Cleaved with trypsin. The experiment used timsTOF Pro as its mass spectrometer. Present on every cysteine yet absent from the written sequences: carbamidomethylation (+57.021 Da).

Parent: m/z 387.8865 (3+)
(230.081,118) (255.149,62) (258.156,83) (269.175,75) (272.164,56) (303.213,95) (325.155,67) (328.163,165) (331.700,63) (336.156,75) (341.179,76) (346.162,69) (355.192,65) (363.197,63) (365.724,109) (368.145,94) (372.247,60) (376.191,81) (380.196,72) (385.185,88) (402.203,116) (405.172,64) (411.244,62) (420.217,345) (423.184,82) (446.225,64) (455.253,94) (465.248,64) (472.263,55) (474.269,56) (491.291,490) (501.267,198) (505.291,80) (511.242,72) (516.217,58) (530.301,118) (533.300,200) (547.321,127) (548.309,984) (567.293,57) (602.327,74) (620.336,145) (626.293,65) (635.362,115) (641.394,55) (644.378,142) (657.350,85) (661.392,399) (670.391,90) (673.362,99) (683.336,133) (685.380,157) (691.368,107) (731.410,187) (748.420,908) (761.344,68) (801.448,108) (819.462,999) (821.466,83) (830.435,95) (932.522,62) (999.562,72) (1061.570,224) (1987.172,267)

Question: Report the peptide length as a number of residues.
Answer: Residues: 11.

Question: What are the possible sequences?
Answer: TQIASIGSTRK
Chance of being right: 98%

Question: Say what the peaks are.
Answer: 258.156: int TR, 303.213: y2, 474.269: y4-NH3, 491.291: y4, 501.267: b5, 530.301: y5-H2O, 548.309: y5, 644.378: y6-NH3, 661.392: y6, 731.410: y7-NH3, 748.420: y7, 801.448: y8-H2O, 819.462: y8

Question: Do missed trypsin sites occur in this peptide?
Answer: The enzyme failed to cut after R10, giving a count of 1.

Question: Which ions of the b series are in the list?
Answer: b5.

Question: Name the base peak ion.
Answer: Peak at m/z 819.462, assigned y8: the last 8 residues (ASIGSTRK), charge 1+.

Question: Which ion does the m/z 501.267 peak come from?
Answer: The peak at m/z 501.267 belongs to b5, i.e. the first 5 residues (TQIAS), charge 1+.